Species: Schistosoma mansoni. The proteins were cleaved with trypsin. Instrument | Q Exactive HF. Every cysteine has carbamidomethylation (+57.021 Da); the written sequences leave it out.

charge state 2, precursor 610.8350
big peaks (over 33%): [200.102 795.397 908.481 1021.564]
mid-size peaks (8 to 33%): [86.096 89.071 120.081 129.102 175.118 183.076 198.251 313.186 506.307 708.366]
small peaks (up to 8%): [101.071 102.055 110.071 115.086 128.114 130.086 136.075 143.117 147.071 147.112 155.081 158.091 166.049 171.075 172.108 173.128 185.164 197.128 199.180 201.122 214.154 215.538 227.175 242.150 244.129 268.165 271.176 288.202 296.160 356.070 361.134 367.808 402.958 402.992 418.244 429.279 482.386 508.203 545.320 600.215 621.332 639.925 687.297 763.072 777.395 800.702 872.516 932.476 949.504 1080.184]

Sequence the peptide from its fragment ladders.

Precursor m/z 610.8350, charge 2+, neutral mass 1219.655 Da.

y ions: C-terminus first, starting mass water plus a proton (19.018):
y1 175.118: +156.100 = R
y2 288.202: +113.084 = L/I
y4 506.307: +218.105 = a mass that would fit A + F
y5 621.332: +115.025 = D
y6 708.366: +87.034 = S
y7 795.397: +87.031 = S
y8 908.481: +113.084 = L/I
y9 1021.564: +113.083 = L/I
Last y ion to MH+: 199.10 = a mass that would fit A + Q

The b series goes from the N-terminus, and its starting value is a proton (1.007):
b2 200.102: +199.095 = a mass that would fit A + Q
b3 313.186: +113.084 = L/I

That gives (199.095 Da)LLSSD(218.105 Da)LR; these steps do not settle the rest. Each L may be isoleucine.

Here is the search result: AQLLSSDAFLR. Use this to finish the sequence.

AQ weighs 199.096, for the gap of 199.095.
AF weighs 218.106, for the gap of 218.105.
The whole peptide comes to 1219.656 Da, against 1219.655 measured.

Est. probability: 99%
Annotated peaks:
86.10  imm. L/I
101.07  imm. Q
120.08  imm. F
158.09  y1-NH3+
172.11  a2+
173.13  int. LS-CO
175.12  y1+
183.08  b2-NH3+
199.18  int. LL-CO
200.10  b2+
201.12  int. LS
214.15  int. QL-CO
227.18  int. LL
242.15  int. QL
271.18  y2-NH3+
288.20  y2+
296.16  b3-NH3+
313.19  b3+
361.13  int. SSDA
418.24  y3-NH3+
506.31  y4+
621.33  y5+
708.37  y6+
795.40  y7+
908.48  y8+
1021.56  y9+